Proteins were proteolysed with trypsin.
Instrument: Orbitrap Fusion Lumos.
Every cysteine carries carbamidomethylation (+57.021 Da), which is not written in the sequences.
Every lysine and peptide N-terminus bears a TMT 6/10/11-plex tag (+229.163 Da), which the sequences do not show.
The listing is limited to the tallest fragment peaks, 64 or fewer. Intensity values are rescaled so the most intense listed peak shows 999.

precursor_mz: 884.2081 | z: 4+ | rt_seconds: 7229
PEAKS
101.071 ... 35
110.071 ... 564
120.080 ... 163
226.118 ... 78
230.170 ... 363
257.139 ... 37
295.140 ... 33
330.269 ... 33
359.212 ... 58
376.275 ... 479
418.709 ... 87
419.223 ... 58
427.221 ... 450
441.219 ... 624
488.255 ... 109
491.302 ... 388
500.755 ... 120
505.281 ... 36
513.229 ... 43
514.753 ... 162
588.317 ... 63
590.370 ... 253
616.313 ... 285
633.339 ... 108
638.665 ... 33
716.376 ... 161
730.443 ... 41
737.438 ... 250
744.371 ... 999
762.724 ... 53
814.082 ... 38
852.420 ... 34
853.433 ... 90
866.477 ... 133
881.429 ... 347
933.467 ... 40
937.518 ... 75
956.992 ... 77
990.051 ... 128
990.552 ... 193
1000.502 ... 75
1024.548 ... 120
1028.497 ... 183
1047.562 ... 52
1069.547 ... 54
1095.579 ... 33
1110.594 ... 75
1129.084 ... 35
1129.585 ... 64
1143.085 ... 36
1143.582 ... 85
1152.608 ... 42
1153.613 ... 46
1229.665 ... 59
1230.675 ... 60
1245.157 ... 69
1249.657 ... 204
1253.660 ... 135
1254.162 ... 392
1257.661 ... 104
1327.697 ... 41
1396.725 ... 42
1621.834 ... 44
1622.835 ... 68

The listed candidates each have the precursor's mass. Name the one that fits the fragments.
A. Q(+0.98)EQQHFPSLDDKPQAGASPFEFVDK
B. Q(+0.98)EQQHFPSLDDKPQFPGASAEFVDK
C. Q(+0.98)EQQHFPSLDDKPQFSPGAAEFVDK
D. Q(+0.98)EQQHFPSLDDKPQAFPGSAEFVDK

Best fit: B
b and y ions with a match: 21 for A, 26 for B, 23 for C and 22 for D.

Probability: 0.99
Marked peaks:
immonium Q	101.07
immonium H	110.07
immonium F	120.08
internal-PQ	226.12
whole tag	230.17
b1	359.21
y1	376.28
b5++	441.22
b2	488.26
y2	491.30
internal-PGASAE	513.23
b6++	514.75
a3	588.32
y3	590.37
b3	616.31
a4	716.38
internal-KPQF	730.44
y4	737.44
b4	744.37
a5	853.43
y5	866.48
b5	881.43
y6	937.52
b12++	956.99
y14++	990.05
y14++ isotope	990.55
a6	1000.50
y7	1024.55
b6	1028.50
y15++	1047.56
b14++	1069.55
y8	1095.58
b15++	1143.09
b15++ isotope	1143.58
y9	1152.61
y9 isotope	1153.61
y19-NH3++	1245.16
y10	1249.66
y19++	1253.66
y19++ isotope	1254.16
y11	1396.73
y13	1621.83
y13 isotope	1622.84